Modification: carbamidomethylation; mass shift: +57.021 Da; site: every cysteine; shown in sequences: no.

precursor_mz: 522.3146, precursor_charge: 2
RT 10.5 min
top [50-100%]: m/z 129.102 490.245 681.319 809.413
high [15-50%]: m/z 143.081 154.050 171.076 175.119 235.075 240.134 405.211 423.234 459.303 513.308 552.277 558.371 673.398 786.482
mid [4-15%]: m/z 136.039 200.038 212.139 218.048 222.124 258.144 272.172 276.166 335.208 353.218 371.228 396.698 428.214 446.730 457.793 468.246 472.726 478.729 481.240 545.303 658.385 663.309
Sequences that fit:
1. EKLDVGVRK [0.99]
Molecular formula: C45H82N14O14
Theoretical neutral mass: 1042.6135 Da
Matched intensity: 32%
Protein: Ryanodine receptor 2 (RYR2, Q92736)
Position in protein: 336-344
Protein's organism: Homo sapiens
Measured neutral mass: 1042.615 Da
Order not fixed by the main ion series: G6-K9
Explained peaks: {"129.102": "y1-H2O", "786.482": "y7", "240.134": "b2-H2O", "673.398": "y6", "513.308": "prec-H2O++", "558.371": "y5", "459.303": "y4", "371.228": "b3", "457.793": "y8++", "468.246": "b4-H2O", "353.218": "b3-H2O", "258.144": "b2"}

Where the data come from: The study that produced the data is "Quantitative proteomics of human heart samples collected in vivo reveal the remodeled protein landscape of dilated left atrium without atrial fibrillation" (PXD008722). The sample analysed here came from Homo sapiens. Experimental condition: material: right atrium biopsy; clinical group: mitral valve regurgitation; fraction: 7. The protein sample was treated with trypsin for digestion. Tandem mass spectra were obtained on Q Exactive by means of HCD fragmentation.